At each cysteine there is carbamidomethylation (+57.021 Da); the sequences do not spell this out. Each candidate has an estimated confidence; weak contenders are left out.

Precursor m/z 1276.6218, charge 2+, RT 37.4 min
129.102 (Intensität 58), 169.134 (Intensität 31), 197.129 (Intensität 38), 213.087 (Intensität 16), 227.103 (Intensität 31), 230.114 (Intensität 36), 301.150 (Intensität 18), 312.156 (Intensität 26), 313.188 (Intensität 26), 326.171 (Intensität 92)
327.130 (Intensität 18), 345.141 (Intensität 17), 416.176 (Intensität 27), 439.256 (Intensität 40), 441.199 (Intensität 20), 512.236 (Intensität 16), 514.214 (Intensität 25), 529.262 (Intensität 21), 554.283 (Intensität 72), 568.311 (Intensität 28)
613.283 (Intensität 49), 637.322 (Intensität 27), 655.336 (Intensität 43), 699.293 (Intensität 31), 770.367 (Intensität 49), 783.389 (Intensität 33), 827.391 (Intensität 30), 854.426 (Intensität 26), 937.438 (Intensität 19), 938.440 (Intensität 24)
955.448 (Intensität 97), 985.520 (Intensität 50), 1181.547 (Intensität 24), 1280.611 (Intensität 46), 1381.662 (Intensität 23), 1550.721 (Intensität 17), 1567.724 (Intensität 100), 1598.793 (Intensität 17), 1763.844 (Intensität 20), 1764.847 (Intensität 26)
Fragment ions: {"y9": 985.520, "b6": 568.311, "b7 +S": 655.336, "b8 +N(+0.98)": 770.367, "b9 +G": 827.391, "b10 +Q": 955.448, "b12 +PE": 1181.547, "b13 +V": 1280.611, "b14 +T": 1381.662, "b16 +GE": 1567.724, "b18 +PV": 1763.844, "y3-H2O": 313.188, "y5-H2O": 529.262, "b10-H2O": 937.438, "internal-PV-CO": 169.134, "internal-PV": 197.129, "internal-PD": 213.087, "internal-PE": 227.103, "internal-TQ": 230.114, "internal-TQA": 301.150, "internal-PDV": 312.156, "internal-PEV": 326.171, "internal-N(+0.98)TQ-H2O": 327.130, "internal-N(+0.98)TQ": 345.141, "internal-N(+0.98)TQA": 416.176, "internal-PVEL": 439.256, "internal-PDVSN(+0.98)": 514.214, "internal-PVELN(+0.98)": 554.283, "internal-PEVTGE": 613.283, "b18 iso1": 1764.847}
Candidate sequences:
1. GAKPDVSN(+0.98)GQPEVTGEPVELN(+0.98)TQAL (probable)
Molecular formula: C108H174N28O43
Calculated monoisotopic mass: 2551.2290 Da
Precursor mass error: +0.0 ppm
Backbone bonds with an ion: 10 of 24
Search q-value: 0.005
Protein: Lens fiber major intrinsic protein (MIP, P30301)
Location: 239-263
Species: Homo sapiens
Precursor neutral mass: 2551.229 Da
Stretches of unproven order: G1-V6, P11-E12, G15-E16, P17-V18, E19-L25

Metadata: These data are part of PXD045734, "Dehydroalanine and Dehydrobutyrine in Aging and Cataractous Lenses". Sample species: Homo sapiens. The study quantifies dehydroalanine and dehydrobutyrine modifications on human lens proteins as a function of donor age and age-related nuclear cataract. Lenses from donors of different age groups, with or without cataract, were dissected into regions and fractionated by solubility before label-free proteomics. Sample details: material: lens fiber cells; extract: urea-insoluble fraction. Digest: trypsin. Acquired on Q Exactive with HCD.